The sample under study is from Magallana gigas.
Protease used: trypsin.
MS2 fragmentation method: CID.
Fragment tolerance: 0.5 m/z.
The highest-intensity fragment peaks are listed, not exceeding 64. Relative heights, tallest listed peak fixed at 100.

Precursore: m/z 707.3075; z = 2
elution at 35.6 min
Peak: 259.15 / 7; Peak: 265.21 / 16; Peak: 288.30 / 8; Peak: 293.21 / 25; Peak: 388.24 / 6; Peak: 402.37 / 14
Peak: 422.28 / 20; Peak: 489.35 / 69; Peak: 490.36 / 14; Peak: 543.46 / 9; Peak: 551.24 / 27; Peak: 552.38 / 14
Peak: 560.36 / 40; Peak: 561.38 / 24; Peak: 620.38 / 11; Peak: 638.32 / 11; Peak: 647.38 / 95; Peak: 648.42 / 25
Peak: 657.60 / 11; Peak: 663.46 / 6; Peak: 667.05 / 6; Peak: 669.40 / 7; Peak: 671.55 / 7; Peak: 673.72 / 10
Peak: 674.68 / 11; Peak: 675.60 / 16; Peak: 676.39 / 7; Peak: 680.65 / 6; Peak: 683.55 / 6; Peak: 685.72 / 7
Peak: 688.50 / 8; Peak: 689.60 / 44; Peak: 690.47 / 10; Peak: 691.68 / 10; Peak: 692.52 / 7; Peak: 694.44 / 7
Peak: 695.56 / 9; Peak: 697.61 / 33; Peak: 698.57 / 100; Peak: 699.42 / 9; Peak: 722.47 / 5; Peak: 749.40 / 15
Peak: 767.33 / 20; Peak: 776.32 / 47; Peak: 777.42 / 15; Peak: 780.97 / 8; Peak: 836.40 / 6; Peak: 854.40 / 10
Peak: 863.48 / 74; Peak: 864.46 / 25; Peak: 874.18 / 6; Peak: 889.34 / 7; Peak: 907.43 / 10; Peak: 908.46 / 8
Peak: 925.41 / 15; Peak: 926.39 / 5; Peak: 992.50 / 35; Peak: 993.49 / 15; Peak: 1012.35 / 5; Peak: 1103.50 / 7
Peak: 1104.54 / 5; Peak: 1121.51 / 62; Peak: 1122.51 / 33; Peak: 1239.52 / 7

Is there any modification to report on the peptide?
No reportable modification.

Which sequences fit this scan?
- YEEESESASNLR - 0.99

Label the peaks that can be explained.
[(265.21, "a2"), (288.30, "y2"), (293.21, "b2"), (402.37, "y3"), (422.28, "b3"), (489.35, "y4"), (490.36, "y4 M+1"), (551.24, "b4"), (560.36, "y5"), (638.32, "b5"), (647.38, "y6"), (648.42, "y6 M+1"), (698.57, "p-H2O^2"), (749.40, "b6-H2O"), (767.33, "b6"), (776.32, "y7"), (777.42, "y7 M+1"), (836.40, "b7-H2O"), (854.40, "b7"), (863.48, "y8"), (864.46, "y8 M+1"), (907.43, "b8-H2O"), (925.41, "b8"), (926.39, "b8 M+1"), (992.50, "y9"), (993.49, "y9 M+1"), (1012.35, "b9"), (1103.50, "y10-H2O"), (1121.51, "y10"), (1122.51, "y10 M+1"), (1239.52, "b11")]